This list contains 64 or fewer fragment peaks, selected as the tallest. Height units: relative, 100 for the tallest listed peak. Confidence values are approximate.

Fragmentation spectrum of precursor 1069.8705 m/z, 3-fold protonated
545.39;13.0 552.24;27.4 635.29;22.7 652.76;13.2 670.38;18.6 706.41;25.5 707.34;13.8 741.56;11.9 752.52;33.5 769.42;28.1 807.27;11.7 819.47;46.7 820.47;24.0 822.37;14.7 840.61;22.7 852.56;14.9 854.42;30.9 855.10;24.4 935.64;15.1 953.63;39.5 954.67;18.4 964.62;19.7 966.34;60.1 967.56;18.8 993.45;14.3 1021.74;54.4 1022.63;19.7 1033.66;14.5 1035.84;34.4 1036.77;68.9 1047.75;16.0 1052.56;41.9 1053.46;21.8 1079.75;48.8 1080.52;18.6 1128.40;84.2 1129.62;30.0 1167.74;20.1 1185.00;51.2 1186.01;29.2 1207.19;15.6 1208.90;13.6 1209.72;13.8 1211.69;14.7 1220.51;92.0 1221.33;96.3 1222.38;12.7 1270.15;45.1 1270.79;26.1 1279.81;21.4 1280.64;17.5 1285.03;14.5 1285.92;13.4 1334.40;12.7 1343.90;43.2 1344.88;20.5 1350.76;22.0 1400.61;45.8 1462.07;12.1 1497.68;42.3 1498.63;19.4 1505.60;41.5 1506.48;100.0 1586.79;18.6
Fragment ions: 635.29 y4, 706.41 y5, 819.47 y6, 966.34 y7, 1079.75 y8, 1279.81 y10, 1350.76 y11, 1497.68 y12, 964.62 y16^2+, 993.45 y17^2+, 1021.74 y18^2+, 1128.40 y20^2+, 752.52 y20^3+, 1185.00 y21^2+, 1220.51 y22^2+, 1400.61 y25^2+, 1505.60 y27^2+, 670.38 b6, 769.42 b7, 840.61 b8, 953.63 b9, 1052.56 b10, 822.37 b8-H2O, 707.34 y5 13C, 820.47 y6 13C, 954.67 b9 13C, 1053.46 b10 13C, 1498.63 y12 13C
Possible identities:
1. TPPLNFVAIVNGGSLDDFAAELFLAC[Carbamidomethyl]HYR | confident
Modifications: carbamidomethylation on C26 | Mass error: +1.2 ppm | Share of listed intensity explained: 52% | Bonds covered: 18 of 28

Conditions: Biological source: Trypanosoma brucei brucei TREU927. The sample: strain: TREU927; material: affinity-purified mitoribosomal small subunit assembly intermediate. Cleaved with trypsin. Acquired on LTQ Orbitrap Elite. Fragment masses are of low resolution, good to about 0.5 m/z.